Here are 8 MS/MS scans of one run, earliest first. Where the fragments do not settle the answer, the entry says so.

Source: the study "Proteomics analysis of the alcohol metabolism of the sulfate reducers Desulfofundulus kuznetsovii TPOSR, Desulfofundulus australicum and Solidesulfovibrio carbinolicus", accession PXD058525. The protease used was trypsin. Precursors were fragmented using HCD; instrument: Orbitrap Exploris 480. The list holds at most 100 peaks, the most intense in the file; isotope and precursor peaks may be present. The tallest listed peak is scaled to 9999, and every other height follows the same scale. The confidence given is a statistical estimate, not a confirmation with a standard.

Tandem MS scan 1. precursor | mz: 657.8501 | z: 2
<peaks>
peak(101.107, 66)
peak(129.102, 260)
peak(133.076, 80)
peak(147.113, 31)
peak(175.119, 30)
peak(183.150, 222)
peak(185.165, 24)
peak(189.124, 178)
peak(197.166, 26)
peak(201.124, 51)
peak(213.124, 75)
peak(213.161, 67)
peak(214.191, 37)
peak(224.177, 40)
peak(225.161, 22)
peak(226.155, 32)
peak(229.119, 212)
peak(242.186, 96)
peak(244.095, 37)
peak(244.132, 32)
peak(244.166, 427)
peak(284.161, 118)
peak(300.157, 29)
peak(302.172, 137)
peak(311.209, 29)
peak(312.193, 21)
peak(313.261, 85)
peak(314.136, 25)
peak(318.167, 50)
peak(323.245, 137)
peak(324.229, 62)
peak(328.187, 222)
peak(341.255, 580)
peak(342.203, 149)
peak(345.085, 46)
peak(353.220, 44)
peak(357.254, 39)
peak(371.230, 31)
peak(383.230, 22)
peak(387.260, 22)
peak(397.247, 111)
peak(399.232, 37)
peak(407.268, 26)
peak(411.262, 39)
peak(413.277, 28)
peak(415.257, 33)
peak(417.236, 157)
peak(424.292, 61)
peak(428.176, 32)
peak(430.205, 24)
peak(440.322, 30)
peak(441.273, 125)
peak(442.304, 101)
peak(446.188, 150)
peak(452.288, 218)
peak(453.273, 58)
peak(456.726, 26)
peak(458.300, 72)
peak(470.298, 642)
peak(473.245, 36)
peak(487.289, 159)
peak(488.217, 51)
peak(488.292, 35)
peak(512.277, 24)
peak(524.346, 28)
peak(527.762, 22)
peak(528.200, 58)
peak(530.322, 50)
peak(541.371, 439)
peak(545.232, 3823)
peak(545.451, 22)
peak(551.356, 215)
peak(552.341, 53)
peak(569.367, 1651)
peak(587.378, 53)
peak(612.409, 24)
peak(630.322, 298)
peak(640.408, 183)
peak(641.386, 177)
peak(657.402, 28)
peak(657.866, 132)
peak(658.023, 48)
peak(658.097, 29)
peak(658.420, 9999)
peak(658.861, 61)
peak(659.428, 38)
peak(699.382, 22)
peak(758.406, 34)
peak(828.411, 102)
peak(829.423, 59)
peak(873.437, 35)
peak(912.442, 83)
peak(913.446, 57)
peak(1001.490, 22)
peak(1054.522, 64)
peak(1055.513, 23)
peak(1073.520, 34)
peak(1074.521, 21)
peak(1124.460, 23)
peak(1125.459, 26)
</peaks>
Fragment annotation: no assignments
Sequences that fit: unidentified

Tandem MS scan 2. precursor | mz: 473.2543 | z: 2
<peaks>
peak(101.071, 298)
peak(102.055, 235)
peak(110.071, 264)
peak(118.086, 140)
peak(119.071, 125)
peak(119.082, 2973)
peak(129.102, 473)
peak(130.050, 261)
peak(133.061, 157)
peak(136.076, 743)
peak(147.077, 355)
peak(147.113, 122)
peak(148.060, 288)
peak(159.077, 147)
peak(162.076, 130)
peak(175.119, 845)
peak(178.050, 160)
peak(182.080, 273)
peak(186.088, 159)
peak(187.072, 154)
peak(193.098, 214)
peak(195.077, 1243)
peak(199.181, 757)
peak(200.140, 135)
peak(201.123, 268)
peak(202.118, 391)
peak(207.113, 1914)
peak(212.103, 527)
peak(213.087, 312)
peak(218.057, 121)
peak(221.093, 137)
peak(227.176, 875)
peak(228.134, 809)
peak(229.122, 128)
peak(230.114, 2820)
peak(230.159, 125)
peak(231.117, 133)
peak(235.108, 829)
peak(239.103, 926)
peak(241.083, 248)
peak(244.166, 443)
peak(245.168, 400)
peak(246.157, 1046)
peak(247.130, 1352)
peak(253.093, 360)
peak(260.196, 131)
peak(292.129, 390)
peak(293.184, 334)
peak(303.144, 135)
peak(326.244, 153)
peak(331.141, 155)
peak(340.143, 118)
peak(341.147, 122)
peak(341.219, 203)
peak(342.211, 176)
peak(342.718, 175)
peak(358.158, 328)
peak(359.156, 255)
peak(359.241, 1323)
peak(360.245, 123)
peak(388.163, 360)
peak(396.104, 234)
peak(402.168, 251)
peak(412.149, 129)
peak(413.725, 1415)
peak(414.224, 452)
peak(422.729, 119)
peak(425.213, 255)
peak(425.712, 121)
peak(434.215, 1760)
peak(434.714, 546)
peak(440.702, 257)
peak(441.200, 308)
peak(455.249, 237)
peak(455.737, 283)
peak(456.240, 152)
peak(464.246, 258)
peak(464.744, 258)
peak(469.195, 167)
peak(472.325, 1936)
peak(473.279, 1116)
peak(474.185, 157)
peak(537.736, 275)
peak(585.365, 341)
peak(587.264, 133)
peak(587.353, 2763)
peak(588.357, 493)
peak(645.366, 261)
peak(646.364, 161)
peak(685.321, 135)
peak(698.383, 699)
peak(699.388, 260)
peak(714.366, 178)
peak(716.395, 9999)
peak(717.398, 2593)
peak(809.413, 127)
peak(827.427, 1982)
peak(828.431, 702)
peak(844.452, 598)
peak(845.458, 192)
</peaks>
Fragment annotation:
175.119,y1 +R
246.157,y2 +A
359.241,y3 +L
587.353,y5 +DL
716.395,y6 +E
844.452,y7 +Q
422.729,y7(2+)
230.114,b2 +TQ
359.156,b3 +E
587.264,b5 +DL
342.211,y3-NH3
698.383,y6-H2O
827.427,y7-NH3
413.725,y7-H2O(2+)
212.103,b2-H2O
213.087,b2-NH3
341.147,b3-H2O
202.118,a2
464.246,p-H2O(2+)
464.744,p-NH3(2+)
199.181,LL-CO internal
227.176,LL internal
101.071,imm(Q)
102.055,imm(E)
231.117,b2 isotope
360.245,y3 isotope
414.224,y7-H2O(2+) isotope
588.357,y5 isotope
699.388,y6-H2O isotope
717.398,y6 isotope
828.431,y7-NH3 isotope
845.458,y7 isotope
Sequences that fit:
#1 TQEDLLAR, 0.90

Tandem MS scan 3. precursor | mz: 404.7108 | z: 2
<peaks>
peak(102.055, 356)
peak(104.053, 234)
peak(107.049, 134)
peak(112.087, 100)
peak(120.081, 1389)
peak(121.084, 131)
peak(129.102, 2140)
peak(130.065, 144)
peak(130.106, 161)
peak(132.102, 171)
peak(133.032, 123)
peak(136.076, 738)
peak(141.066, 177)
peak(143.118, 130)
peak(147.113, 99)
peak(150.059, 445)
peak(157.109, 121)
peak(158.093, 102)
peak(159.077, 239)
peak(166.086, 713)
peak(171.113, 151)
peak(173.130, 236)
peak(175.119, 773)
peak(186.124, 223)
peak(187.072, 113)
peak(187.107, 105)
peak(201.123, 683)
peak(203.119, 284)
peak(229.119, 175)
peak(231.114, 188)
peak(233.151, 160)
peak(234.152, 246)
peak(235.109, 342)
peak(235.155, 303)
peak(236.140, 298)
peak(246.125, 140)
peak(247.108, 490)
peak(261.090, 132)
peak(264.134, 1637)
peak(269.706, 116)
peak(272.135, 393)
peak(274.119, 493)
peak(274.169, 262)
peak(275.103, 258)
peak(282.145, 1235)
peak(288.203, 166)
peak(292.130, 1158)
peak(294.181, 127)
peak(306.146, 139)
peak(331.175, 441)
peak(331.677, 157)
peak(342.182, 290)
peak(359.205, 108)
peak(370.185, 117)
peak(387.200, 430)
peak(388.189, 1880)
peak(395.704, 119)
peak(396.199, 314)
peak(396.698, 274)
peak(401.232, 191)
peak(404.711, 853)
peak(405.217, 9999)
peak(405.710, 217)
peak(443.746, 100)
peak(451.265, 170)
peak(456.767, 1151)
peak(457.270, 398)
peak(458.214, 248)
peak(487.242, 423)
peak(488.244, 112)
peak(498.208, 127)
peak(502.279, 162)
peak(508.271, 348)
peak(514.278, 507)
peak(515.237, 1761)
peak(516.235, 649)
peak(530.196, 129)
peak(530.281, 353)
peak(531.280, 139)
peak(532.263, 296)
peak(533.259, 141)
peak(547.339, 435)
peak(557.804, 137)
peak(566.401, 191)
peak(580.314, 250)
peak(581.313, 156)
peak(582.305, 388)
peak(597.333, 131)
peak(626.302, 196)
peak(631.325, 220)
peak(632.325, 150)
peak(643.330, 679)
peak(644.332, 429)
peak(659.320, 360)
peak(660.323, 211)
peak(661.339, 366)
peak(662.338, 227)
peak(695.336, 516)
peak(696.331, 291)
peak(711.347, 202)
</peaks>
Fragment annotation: no assignments
Sequences that fit: no peptide assigned

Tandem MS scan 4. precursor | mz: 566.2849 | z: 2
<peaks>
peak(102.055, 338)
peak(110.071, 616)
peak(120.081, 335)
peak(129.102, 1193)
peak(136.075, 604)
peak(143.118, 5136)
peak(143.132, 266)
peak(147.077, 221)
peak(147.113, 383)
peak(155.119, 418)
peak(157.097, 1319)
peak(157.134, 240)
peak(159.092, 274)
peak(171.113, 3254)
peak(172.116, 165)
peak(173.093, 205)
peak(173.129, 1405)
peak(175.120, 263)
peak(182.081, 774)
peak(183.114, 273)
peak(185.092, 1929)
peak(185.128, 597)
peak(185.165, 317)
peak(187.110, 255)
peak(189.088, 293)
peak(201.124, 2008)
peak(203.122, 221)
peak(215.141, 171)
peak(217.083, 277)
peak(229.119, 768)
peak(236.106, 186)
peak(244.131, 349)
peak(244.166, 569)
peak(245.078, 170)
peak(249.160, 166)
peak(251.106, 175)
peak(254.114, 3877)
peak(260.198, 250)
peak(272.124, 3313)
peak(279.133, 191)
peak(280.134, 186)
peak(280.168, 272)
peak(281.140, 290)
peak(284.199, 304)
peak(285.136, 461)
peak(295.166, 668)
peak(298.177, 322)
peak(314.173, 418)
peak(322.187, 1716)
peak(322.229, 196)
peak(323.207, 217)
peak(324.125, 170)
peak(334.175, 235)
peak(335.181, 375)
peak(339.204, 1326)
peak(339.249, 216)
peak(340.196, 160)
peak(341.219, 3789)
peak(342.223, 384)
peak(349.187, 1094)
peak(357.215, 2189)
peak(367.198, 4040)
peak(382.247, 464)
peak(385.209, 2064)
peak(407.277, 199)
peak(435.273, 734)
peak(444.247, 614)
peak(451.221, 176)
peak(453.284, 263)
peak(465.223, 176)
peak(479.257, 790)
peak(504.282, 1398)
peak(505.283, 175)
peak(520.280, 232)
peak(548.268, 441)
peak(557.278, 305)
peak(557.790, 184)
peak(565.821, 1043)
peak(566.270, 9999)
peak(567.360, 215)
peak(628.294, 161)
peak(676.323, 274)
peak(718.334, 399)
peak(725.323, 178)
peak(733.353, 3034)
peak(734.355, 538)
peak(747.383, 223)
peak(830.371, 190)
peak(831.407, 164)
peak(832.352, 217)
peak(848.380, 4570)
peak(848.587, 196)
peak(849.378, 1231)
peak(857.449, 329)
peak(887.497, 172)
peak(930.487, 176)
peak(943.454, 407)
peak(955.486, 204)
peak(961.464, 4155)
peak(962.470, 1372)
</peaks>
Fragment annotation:
147.113,y1 +K
244.166,y2 +P
341.219,y3 +P
504.282,y4 +Y
733.353,y7 +GGD
848.380,y8 +D
961.464,y9 +L
171.113,b2 +AV
284.199,b3 +L
628.294,b7
129.102,y1-H2O
323.207,y3-H2O
830.371,y8-H2O
943.454,y9-H2O
143.118,a2
557.278,p-H2O(2+)
385.209,VLDG internal
136.075,imm(Y)
172.116,b2 isotope
342.223,y3 isotope
505.283,y4 isotope
734.355,y7 isotope
849.378,y8 isotope
962.470,y9 isotope
Sequences that fit:
#1 AVLDGGDYPPK, 0.90

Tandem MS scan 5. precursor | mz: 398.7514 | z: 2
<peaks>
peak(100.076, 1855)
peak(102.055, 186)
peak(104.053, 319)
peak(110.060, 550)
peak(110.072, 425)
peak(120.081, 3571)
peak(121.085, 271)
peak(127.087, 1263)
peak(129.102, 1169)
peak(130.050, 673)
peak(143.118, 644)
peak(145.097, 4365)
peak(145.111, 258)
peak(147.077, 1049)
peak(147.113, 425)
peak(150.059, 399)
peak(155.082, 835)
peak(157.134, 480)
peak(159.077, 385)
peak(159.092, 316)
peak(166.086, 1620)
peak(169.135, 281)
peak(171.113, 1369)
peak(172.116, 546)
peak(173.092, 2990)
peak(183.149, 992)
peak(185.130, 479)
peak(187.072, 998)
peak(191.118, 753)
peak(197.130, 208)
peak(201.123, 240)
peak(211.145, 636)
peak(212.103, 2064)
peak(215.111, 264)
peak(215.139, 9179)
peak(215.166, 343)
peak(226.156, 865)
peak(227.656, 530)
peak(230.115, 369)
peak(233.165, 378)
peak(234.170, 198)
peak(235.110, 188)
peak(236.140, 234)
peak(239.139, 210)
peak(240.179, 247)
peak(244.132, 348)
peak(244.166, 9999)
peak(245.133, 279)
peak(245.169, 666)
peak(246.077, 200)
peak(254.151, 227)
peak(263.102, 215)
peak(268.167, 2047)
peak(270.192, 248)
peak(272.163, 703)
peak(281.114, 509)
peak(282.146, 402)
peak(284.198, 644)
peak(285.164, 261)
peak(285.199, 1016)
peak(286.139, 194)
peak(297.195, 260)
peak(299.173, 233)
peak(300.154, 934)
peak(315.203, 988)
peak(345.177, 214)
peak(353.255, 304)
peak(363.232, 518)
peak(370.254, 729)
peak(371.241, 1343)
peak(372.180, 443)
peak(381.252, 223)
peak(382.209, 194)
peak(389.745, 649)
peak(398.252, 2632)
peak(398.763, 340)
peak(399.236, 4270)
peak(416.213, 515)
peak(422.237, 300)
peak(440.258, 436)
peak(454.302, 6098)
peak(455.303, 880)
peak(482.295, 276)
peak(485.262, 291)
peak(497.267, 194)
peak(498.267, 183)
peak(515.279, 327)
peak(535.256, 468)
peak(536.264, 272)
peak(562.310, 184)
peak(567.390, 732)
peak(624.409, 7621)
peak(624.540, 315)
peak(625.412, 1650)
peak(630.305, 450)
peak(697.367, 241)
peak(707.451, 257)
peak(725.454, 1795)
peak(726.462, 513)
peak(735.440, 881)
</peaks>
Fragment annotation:
147.113,y1 +K
244.166,y2 +P
454.302,y4 +PI
227.656,y4(2+)
567.390,y5 +L
284.198,y5(2+)
624.409,y6 +G
725.454,y7 +T
363.232,y7(2+)
173.092,b2 +AT
230.115,b3 +G
129.102,y1-H2O
226.156,y2-H2O
707.451,y7-H2O
155.082,b2-H2O
212.103,b3-H2O
422.237,b5-H2O
145.097,a2
389.745,p-H2O(2+)
143.118,GL-CO internal
159.077,TG internal
171.113,GL internal
183.149,LP-CO internal
211.145,LP internal
254.151,TGL-H2O internal
268.167,GLP internal
272.163,TGL internal
381.252,GLPI internal
245.169,y2 isotope
455.303,y4 isotope
625.412,y6 isotope
726.462,y7 isotope
Sequences that fit:
#1 ATGLPIPK, 0.95

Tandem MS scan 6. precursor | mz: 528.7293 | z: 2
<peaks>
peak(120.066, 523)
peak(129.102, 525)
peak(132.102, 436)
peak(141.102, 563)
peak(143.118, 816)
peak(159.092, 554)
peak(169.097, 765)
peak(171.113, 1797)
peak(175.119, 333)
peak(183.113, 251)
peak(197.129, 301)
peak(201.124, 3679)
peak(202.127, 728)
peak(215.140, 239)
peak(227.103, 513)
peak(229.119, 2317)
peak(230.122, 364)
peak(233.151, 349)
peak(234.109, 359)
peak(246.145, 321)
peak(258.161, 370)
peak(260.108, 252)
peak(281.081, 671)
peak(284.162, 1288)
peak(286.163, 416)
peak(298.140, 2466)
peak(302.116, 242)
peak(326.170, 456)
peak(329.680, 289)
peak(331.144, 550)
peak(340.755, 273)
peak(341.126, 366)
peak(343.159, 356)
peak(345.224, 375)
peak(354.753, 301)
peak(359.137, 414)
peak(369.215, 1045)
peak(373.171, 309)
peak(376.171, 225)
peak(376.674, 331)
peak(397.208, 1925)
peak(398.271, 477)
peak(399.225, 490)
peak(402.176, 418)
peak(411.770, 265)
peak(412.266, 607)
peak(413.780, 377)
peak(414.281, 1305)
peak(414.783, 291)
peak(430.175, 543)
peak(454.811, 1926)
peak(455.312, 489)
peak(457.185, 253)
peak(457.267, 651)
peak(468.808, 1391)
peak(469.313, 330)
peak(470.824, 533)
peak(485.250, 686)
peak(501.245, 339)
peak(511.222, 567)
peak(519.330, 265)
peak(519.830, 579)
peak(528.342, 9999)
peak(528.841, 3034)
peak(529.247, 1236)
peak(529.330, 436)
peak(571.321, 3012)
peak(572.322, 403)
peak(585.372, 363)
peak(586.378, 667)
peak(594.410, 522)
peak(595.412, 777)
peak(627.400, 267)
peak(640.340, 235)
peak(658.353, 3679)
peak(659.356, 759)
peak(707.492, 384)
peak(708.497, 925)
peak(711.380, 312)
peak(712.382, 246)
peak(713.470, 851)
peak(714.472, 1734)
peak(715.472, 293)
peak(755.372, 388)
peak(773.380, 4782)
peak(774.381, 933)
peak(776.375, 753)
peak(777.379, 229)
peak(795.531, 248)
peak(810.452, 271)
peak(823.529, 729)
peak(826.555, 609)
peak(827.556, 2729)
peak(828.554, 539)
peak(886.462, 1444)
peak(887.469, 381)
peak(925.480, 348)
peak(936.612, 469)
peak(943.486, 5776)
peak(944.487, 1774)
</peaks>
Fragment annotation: no assignments
Sequences that fit: unassigned

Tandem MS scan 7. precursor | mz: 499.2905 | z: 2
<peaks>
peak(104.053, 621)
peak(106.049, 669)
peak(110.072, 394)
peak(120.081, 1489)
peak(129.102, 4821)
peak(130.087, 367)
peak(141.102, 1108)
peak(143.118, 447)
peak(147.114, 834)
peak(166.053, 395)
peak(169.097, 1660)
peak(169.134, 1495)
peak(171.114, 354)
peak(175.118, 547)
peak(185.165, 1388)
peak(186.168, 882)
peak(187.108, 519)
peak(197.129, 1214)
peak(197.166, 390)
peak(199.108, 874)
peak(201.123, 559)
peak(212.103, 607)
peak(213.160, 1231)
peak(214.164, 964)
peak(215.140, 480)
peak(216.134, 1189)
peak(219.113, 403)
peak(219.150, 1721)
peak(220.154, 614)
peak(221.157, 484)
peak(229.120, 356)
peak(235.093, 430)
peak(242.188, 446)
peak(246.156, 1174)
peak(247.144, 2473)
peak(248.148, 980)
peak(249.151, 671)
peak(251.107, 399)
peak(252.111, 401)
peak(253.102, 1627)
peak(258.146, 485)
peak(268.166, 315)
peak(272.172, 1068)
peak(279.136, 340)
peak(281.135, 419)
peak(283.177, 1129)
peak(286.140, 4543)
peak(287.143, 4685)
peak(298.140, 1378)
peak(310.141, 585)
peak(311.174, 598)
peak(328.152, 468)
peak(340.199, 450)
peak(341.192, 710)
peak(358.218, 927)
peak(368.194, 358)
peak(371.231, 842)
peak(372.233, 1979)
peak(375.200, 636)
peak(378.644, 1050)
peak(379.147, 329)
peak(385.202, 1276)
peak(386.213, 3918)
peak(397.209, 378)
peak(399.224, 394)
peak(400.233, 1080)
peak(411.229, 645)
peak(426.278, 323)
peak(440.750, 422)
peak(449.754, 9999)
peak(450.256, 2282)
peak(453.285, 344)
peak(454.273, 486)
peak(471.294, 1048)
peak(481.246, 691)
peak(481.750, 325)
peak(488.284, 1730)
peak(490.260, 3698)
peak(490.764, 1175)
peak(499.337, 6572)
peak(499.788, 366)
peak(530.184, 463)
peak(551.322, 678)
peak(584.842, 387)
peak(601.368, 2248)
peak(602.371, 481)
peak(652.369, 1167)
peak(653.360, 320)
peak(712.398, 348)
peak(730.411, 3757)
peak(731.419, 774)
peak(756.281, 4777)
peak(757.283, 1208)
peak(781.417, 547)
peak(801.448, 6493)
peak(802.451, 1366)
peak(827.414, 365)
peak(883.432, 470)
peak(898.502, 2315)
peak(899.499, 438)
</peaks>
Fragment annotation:
175.118,y1 +R
246.156,y2 +A
375.200,y3 +E
488.284,y4 +I
601.368,y5 +L
730.411,y6 +E
801.448,y7 +A
898.502,y8 +P
449.754,y8(2+)
197.129,b2 +VP
268.166,b3 +A
397.209,b4 +E
712.398,y6-H2O
440.750,y8-H2O(2+)
169.134,a2
298.140,PAE internal
450.256,y8(2+) isotope
602.371,y5 isotope
731.419,y6 isotope
802.451,y7 isotope
899.499,y8 isotope
Sequences that fit:
#1 VPAELIEAR, 0.99

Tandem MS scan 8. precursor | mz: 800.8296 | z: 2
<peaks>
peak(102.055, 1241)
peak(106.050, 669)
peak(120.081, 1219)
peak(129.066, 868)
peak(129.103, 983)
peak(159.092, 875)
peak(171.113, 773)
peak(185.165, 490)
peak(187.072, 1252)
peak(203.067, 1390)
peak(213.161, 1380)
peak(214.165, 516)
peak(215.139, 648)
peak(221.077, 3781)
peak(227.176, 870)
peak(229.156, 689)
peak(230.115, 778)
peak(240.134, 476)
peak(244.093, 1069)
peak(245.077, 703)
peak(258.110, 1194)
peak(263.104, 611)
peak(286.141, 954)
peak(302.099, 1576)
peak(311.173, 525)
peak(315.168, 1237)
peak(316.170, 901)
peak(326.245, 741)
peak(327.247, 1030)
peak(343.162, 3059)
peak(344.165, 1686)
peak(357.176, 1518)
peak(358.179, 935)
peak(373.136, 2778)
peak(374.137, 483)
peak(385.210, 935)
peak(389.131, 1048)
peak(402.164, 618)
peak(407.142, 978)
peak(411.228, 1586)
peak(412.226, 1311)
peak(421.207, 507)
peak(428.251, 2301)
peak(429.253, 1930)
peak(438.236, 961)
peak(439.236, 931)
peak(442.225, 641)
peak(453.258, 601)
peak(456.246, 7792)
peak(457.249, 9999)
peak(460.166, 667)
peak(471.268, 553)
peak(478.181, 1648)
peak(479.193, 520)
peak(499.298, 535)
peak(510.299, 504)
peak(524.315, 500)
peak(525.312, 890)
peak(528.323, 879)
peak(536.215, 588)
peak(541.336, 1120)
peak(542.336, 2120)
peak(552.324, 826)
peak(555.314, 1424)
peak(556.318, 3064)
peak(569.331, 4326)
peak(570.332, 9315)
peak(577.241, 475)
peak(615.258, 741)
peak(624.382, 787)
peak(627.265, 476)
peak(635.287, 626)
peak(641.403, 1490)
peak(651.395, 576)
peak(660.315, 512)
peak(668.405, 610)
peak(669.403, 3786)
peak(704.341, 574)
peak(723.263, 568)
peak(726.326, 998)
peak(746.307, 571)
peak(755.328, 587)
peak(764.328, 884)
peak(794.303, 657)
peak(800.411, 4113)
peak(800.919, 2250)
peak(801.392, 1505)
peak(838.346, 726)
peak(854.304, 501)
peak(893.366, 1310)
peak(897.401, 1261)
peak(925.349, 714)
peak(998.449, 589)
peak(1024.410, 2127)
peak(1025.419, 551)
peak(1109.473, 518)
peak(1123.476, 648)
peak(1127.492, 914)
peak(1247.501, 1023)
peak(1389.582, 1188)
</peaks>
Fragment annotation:
106.050,y1 +S
221.077,y2 +D
407.142,y4 +GE
478.181,y5 +A
577.241,y6 +V
171.113,b2 +VA
286.141,b3 +D
635.287,b5 +YW
764.328,b6 +E
893.366,b7 +E
1024.410,b8 +M
1123.476,b9 +V
203.067,y2-H2O
389.131,y4-H2O
460.166,y5-H2O
746.307,b6-H2O
102.055,imm(E)
159.092,imm(W)
1025.419,b8 isotope
Sequences that fit:
#1 VADYWEEMVAGEDS, 0.99